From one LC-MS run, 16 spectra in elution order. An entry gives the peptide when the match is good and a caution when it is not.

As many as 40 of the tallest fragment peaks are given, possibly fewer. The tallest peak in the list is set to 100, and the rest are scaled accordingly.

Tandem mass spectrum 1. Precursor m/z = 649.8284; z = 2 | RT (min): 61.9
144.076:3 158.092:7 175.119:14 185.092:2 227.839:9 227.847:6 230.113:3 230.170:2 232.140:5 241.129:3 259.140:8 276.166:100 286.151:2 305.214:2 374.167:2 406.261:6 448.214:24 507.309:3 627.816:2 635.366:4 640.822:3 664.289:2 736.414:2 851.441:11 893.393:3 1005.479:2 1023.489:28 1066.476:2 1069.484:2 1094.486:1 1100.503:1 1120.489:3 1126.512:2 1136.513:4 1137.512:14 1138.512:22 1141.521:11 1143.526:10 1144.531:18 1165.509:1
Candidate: [TMTpro]-TTQTDGDTR (0.99)
Identified fragments: 276.166 -> y2, 1023.489 -> b7, 448.214 -> y4, 175.119 -> y1, 851.441 -> b5, 259.140 -> y2-NH3, 158.092 -> y1-NH3, 406.261 -> b1, 635.366 -> b3, 640.822 -> parent-H2O++, 893.393 -> y8, 230.113 -> int. TQ, 507.309 -> b2, 305.214 -> tag ion, 736.414 -> b4, 664.289 -> y6, 374.167 -> y3-NH3, 1005.479 -> b7-H2O

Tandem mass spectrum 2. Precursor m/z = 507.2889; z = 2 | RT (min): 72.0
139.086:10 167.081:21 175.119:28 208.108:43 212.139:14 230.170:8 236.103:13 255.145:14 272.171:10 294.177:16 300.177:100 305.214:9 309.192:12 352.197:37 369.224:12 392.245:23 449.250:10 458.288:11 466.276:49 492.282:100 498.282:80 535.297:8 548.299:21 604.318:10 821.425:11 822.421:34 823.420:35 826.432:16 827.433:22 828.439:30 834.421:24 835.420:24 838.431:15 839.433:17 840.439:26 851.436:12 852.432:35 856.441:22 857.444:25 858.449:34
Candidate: [TMTpro]-SSS[Dehydrated]PPPR (0.70) or [TMTpro]-SS[Dehydrated]SPPPR (0.15)
The site of the modification is ambiguous.
Identified fragments, taking the likeliest candidate: 498.282 -> parent-H2O++, 466.276 -> y4, 352.197 -> y3-NH3, 175.119 -> y1, 392.245 -> b1, 548.299 -> b3, 255.145 -> y2-NH3, 369.224 -> y3, 604.318 -> y6-H2O, 272.171 -> y2, 449.250 -> y4-NH3, 305.214 -> tag ion, 535.297 -> y5

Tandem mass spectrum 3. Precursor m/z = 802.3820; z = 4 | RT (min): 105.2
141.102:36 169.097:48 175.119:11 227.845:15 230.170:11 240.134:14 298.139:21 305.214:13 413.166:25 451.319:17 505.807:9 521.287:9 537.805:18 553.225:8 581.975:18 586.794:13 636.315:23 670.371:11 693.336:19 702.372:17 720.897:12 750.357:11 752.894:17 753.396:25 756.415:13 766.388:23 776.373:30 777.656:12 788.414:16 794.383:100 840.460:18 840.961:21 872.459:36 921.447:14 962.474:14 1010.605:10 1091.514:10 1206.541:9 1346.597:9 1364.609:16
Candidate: [TMTpro]-SEDGTPAEDGTPAATGGSQPPS[Phospho]M[Oxidation]GRK[TMTpro] selected as M+1 (0.98)
Identified fragments: 794.383 -> b5, 169.097 -> int. PA, 141.102 -> int. PA-CO, 872.459 -> y15-H3PO4++, 776.373 -> b5-H2O, 413.166 -> int. PAED, 753.396 -> y12-H3PO4++ isotope, 636.315 -> b3, 766.388 -> a5, 298.139 -> int. PAE, 693.336 -> b4, 537.805 -> y7-H3PO4++, 752.894 -> y12-H3PO4++, 451.319 -> y1, 702.372 -> y11-H3PO4++, 788.414 -> y13-H3PO4++, 1364.609 -> b11, 962.474 -> b7, 921.447 -> y15++, 240.134 -> int. PAA, 586.794 -> y7++, 305.214 -> tag ion, 1091.514 -> b8, 1346.597 -> b11-H2O, 1206.541 -> b9, 521.287 -> b2

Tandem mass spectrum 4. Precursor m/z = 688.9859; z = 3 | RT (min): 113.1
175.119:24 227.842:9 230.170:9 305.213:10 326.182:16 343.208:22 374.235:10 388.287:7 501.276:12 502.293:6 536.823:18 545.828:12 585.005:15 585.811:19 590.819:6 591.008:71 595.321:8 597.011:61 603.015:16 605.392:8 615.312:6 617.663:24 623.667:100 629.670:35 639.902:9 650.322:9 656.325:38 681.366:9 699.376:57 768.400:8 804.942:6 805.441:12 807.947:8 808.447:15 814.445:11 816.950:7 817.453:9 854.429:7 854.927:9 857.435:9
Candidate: [TMTpro]-S[Phospho]QS[Phospho]K[TMTpro]S[Phospho]PTGTPAR (0.98)
Identified fragments: 699.376 -> y7, 656.325 -> parent-H3PO4+++, 175.119 -> y1, 343.208 -> y3, 326.182 -> y3-NH3, 501.276 -> y5, 305.213 -> tag ion, 681.366 -> y7-H2O, 768.400 -> y8-H3PO4, 502.293 -> b2-H3PO4

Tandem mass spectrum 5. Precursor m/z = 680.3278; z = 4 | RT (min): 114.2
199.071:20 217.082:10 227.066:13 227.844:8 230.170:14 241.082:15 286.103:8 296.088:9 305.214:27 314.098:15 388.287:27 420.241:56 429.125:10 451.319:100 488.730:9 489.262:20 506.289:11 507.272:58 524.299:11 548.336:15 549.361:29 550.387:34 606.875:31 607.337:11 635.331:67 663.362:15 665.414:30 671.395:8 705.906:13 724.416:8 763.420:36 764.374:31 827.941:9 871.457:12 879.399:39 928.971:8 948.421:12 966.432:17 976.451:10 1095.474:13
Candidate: [TMTpro]-N[Deamidated]SQEDS[Phospho]EDSEDK[TMTpro]DVK[TMTpro] (0.90)
Identified fragments: 451.319 -> y1, 635.331 -> b3, 507.272 -> b2, 420.241 -> b1, 879.399 -> b5, 763.420 -> y8-H2O++, 550.387 -> y2, 606.875 -> y5++, 764.374 -> b4, 665.414 -> y3, 549.361 -> y4++, 305.214 -> tag ion, 489.262 -> b2-H2O, 199.071 -> int. SE-H2O, 663.362 -> int. DK[TMTpro]D, 548.336 -> int. DK[TMTpro], 705.906 -> y7-H2O++, 871.457 -> y10-H3PO4++, 948.421 -> b6-H3PO4, 607.337 -> a3, 217.082 -> int. SE, 827.941 -> y9-H2O++, 671.395 -> y6++, 928.971 -> y11-H3PO4++

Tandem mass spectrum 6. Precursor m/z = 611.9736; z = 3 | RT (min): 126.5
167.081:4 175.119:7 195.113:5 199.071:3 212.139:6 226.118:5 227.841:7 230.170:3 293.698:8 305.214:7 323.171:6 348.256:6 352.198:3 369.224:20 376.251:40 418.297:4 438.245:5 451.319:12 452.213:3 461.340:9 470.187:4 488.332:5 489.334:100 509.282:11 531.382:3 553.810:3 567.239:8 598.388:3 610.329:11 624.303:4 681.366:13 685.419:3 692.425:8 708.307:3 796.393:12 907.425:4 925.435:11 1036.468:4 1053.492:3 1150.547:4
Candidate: [TMTpro]-ALPPQEDATAS[Phospho]PPR (0.99)
Identified fragments: 489.334 -> b2, 376.251 -> b1, 369.224 -> y3, 681.366 -> y7-H3PO4, 796.393 -> y8-H3PO4, 610.329 -> y6-H3PO4, 925.435 -> y9-H3PO4, 509.282 -> y5-H3PO4, 461.340 -> a2, 567.239 -> y10-H2O++, 175.119 -> y1, 305.214 -> tag ion, 323.171 -> int. PPQ, 348.256 -> a1, 226.118 -> int. PQ, 438.245 -> y4-H3PO4, 195.113 -> int. PP, 1150.547 -> y11-H3PO4, 624.303 -> y12-H3PO4++, 470.187 -> int. PQED, 452.213 -> int. PPQE, 1053.492 -> y10-H3PO4, 352.198 -> y3-NH3, 708.307 -> y6

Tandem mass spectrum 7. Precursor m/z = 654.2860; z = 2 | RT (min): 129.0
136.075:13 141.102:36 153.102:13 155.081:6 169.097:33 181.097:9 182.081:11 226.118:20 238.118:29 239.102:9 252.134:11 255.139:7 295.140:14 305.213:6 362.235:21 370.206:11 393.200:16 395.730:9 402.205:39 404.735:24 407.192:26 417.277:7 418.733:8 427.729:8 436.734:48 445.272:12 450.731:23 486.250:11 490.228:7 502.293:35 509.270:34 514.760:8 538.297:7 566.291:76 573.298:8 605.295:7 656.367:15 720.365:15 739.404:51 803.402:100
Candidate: [TMTpro]-GM[Oxidation]GPGT[Phospho]PAGY (0.99)
Identified fragments: 803.402 -> b6-H3PO4, 566.291 -> b3, 502.293 -> b3-CH4SO, 509.270 -> b2, 407.192 -> y4, 362.235 -> b1, 226.118 -> int. PAG, 720.365 -> b5, 656.367 -> b5-CH4SO, 136.075 -> imm(Y), 445.272 -> b2-CH4SO, 182.081 -> y1, 239.102 -> y2, 490.228 -> y5-H3PO4, 605.295 -> parent-H3PO4++, 538.297 -> a3, 305.213 -> tag ion

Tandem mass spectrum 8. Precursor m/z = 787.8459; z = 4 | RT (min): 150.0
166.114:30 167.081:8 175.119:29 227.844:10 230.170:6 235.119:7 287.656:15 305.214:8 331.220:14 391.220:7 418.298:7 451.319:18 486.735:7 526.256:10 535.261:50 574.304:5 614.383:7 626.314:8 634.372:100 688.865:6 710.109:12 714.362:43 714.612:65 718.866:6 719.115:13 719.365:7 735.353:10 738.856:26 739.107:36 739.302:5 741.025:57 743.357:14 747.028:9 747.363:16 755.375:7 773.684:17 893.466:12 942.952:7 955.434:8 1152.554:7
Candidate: [TMTpro]-LTDPHRAPS[Phospho]DTGS[Phospho]LS[Phospho]PPWDQDRR (0.65) or [TMTpro]-LTDPHRAPS[Phospho]DT[Phospho]GSLS[Phospho]PPWDQDRR (0.15)
The site of the modification is ambiguous.
Identified fragments, taking the likeliest candidate: 634.372 -> b3, 535.261 -> y8++, 166.114 -> y2++, 175.119 -> y1, 287.656 -> y4++, 331.220 -> y2, 526.256 -> y8-H2O++, 955.434 -> y7-NH3, 626.314 -> y10-H3PO4++, 305.214 -> tag ion, 418.298 -> b1, 486.735 -> y7++, 391.220 -> int. PHR, 688.865 -> b10-H3PO4++, 574.304 -> y4, 739.302 -> int. PPWDQD

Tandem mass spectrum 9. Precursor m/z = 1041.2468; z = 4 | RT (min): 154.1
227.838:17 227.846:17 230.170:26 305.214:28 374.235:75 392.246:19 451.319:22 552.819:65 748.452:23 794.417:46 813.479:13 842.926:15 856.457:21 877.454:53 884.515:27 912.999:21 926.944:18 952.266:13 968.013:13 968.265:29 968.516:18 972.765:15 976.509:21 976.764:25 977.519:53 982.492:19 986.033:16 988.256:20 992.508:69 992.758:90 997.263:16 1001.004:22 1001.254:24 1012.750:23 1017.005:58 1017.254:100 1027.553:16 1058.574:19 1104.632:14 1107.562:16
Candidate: [TMTpro]-SPQT[Phospho]LAPVGEDAM[Oxidation]K[TMTpro]T[Phospho]PS[Phospho]PAAEDAREPEAK[TMTpro] (0.50) or [TMTpro]-S[Phospho]PQTLAPVGEDAM[Oxidation]K[TMTpro]T[Phospho]PS[Phospho]PAAEDAREPEAK[TMTpro] (0.35)
The site of the modification is ambiguous.
Identified fragments, taking the likeliest candidate: 552.819 -> y7++, 877.454 -> y14-H3PO4++, 794.417 -> y12++, 305.214 -> tag ion, 884.515 -> b6-H3PO4, 748.452 -> y4, 451.319 -> y1, 982.492 -> b6, 392.246 -> b1, 1104.632 -> y7, 813.479 -> b5-H3PO4

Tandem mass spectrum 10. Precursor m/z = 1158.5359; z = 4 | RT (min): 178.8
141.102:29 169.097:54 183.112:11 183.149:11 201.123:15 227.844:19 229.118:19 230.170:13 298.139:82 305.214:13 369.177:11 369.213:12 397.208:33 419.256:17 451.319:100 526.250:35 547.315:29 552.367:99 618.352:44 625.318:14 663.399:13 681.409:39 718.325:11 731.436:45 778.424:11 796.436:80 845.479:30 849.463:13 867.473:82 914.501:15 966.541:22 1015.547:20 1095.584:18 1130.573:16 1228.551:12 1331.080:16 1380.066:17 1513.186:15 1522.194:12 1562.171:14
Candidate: [TMTpro]-NQALNSTN[Deamidated]GELNADDPT[Phospho]AGHSNAPIT[Phospho]APAEVEVADETK[TMTpro] (0.50) or [TMTpro]-NQALNS[Phospho]TNGELNADDPTAGHS[Phospho]NAPITAPAEVEVADETK[TMTpro] selected as M+1 (0.05) or [TMTpro]-NQALNSTNGELN[Deamidated]ADDPT[Phospho]AGHSNAPIT[Phospho]APAEVEVADETK[TMTpro] (0.05) or [TMTpro]-NQALNSTNGELNADDPT[Phospho]AGHSN[Deamidated]APIT[Phospho]APAEVEVADETK[TMTpro] (0.05)
Identified fragments, taking the likeliest candidate: 451.319 -> y1, 552.367 -> y2, 867.473 -> y5, 298.139 -> int. PAE, 796.436 -> y4, 169.097 -> int. AP, 731.436 -> b4, 618.352 -> b3, 681.409 -> y3, 526.250 -> int. PAEVE, 397.208 -> int. PAEV, 845.479 -> b5, 141.102 -> int. AP-CO, 547.315 -> b2, 966.541 -> y6, 1015.547 -> b7-H2O, 229.118 -> int. EV, 1095.584 -> y7, 419.256 -> b1, 1130.573 -> b8-H2O, 1331.080 -> b23-NH3++, 914.501 -> b6-H2O, 201.123 -> int. EV-CO, 1562.171 -> b27-NH3++, 625.318 -> int. PAEVEV, 663.399 -> y3-H2O, 849.463 -> y5-H2O, 305.214 -> tag ion, 369.177 -> int. APAE, 778.424 -> y4-H2O

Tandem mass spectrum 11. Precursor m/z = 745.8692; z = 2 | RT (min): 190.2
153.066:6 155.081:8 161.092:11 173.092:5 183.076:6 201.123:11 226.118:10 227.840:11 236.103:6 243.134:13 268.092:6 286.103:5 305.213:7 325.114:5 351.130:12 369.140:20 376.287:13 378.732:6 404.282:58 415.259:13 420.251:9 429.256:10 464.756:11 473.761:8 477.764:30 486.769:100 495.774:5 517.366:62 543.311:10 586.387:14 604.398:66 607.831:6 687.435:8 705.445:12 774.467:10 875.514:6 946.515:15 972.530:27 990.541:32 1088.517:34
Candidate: [TMTpro]-VLSTS[Phospho]TDLEAA (0.80) or [TMTpro]-VLSTST[Phospho]DLEAA (0.15)
The site of the modification is ambiguous.
Identified fragments, taking the likeliest candidate: 604.398 -> b3, 517.366 -> b2, 404.282 -> b1, 1088.517 -> b7, 990.541 -> b7-H3PO4, 586.387 -> b3-H2O, 243.134 -> int. LE, 376.287 -> a1, 705.445 -> b4, 161.092 -> y2, 201.123 -> int. LS, 774.467 -> b5-H3PO4, 687.435 -> b4-H2O, 305.213 -> tag ion, 875.514 -> b6-H3PO4

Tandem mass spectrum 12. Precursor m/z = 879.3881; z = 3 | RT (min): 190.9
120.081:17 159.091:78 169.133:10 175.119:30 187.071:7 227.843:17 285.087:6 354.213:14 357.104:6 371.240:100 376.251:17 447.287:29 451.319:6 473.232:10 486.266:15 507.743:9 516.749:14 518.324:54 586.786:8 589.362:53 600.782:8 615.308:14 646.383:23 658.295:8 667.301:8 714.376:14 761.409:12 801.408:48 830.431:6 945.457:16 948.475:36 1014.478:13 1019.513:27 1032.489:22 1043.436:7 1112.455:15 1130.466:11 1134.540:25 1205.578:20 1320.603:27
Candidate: [TMTpro]-AAAAGDS[Phospho]DSWDADAFSVEDPVR (0.99)
Identified fragments: 371.240 -> y3, 159.091 -> imm(W), 518.324 -> b3, 589.362 -> b4, 801.408 -> y7, 948.475 -> y8, 175.119 -> y1, 447.287 -> b2, 1320.603 -> y12, 1019.513 -> y9, 1134.540 -> y10, 646.383 -> b5, 1032.489 -> b9-H3PO4, 1205.578 -> y11, 376.251 -> b1, 120.081 -> imm(F), 945.457 -> b8-H3PO4, 486.266 -> y4, 1112.455 -> b9-H2O, 714.376 -> y6, 615.308 -> y5, 354.213 -> y3-NH3, 761.409 -> b6, 1130.466 -> b9, 1043.436 -> b8, 187.071 -> int. DA, 830.431 -> b7-H3PO4

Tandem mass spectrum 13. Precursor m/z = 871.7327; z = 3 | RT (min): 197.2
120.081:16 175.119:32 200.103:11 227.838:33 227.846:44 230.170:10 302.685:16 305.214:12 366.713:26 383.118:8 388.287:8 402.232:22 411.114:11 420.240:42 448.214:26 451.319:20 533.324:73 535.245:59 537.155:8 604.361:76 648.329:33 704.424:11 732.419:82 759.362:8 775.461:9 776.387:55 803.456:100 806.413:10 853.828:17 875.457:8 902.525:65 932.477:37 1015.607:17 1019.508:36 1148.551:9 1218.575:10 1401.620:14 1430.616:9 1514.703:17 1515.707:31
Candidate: [TMTpro]-DLAQAVLS[Phospho]DS[Phospho]ESGVQLSGSER selected as M+1 (0.99)
Identified fragments: 803.456 -> b5, 732.419 -> b4, 604.361 -> b3, 533.324 -> b2, 902.525 -> b6, 535.245 -> y5, 776.387 -> y7, 420.240 -> b1, 932.477 -> y9, 1019.508 -> y10, 648.329 -> y6, 175.119 -> y1, 448.214 -> y4, 1015.607 -> b7, 305.214 -> tag ion, 200.103 -> int. AQ, 704.424 -> a4, 1148.551 -> y11, 775.461 -> a5, 875.457 -> y8, 759.362 -> y7-NH3

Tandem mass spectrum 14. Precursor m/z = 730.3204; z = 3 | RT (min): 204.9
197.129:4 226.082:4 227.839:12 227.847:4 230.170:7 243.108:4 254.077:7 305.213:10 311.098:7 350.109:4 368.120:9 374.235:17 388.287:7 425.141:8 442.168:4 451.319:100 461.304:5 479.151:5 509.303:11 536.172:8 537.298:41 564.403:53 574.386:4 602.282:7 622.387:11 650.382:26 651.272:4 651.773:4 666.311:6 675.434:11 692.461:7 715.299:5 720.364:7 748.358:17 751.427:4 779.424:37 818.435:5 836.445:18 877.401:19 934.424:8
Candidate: [TMTpro]-S[Phospho]YLEGS[Phospho]S[Phospho]DNQLK[TMTpro] (0.99)
Identified fragments: 451.319 -> y1, 564.403 -> y2, 537.298 -> b2-H3PO4, 779.424 -> b4-H3PO4, 650.382 -> b3-H3PO4, 877.401 -> b4, 836.445 -> b5-H3PO4, 748.358 -> b3, 675.434 -> y3-NH3, 305.213 -> tag ion, 934.424 -> b5, 720.364 -> a3, 692.461 -> y3, 243.108 -> int. NQ

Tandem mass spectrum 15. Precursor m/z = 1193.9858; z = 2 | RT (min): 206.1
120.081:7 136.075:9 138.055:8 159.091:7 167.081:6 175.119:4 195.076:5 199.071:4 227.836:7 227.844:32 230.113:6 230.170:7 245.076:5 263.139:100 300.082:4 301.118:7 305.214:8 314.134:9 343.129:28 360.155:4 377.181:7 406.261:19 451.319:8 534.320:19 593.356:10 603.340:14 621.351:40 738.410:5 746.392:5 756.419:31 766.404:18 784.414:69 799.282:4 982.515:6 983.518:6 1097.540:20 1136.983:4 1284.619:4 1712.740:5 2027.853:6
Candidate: [TMTpro]-TQSYPTDWS[Phospho]DDESNNPF (0.55) or [TMTpro]-TQSYPTDWSDDES[Phospho]NNPF (0.40)
The site of the modification is ambiguous.
Identified fragments, taking the likeliest candidate: 263.139 -> y2, 784.414 -> b4, 621.351 -> b3, 756.419 -> a4, 1097.540 -> b7, 406.261 -> b1, 534.320 -> b2, 766.404 -> b4-H2O, 603.340 -> b3-H2O, 593.356 -> a3, 314.134 -> int. PTD, 136.075 -> imm(Y), 305.214 -> tag ion, 159.091 -> imm(W), 377.181 -> y3, 120.081 -> imm(F), 983.518 -> b6 isotope, 982.515 -> b6, 245.076 -> int. DE, 360.155 -> y3-NH3

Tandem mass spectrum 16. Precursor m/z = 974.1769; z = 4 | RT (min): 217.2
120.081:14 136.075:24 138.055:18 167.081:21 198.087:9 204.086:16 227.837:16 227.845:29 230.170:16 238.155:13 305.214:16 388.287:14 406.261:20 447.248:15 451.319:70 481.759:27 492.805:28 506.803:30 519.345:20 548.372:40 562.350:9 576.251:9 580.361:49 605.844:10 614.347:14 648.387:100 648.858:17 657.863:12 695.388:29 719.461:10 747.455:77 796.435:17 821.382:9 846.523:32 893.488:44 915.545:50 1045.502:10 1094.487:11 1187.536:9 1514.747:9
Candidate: [TMTpro]-TLEVVS[Phospho]PSQSVT[Phospho]GS[Phospho]AGHT[Phospho]PYYQSPTDEK[TMTpro] (0.65) or [TMTpro]-TLEVVS[Phospho]PSQS[Phospho]VTGS[Phospho]AGHT[Phospho]PYYQSPTDEK[TMTpro] (0.10) or [TMTpro]-TLEVVS[Phospho]PSQS[Phospho]VT[Phospho]GSAGHT[Phospho]PYYQSPTDEK[TMTpro] (0.05)
The site of the modification is ambiguous.
Identified fragments, taking the likeliest candidate: 648.387 -> b3, 747.455 -> b4, 451.319 -> y1, 915.545 -> b6-H3PO4, 580.361 -> y2, 893.488 -> y5, 846.523 -> b5, 695.388 -> y3, 481.759 -> y6-H2O++, 136.075 -> imm(Y), 519.345 -> b2, 406.261 -> b1, 796.435 -> y4, 305.214 -> tag ion, 447.248 -> y5++, 719.461 -> a4, 562.350 -> y2-H2O

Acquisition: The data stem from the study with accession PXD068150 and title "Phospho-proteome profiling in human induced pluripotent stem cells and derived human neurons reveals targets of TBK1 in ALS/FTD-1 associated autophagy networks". Sample species: Homo sapiens. Sample details: method: TMTpro 18-plex, Orbitrap HCD MS2. Enzymatic digestion was performed using trypsin. Fragmentation mode: HCD.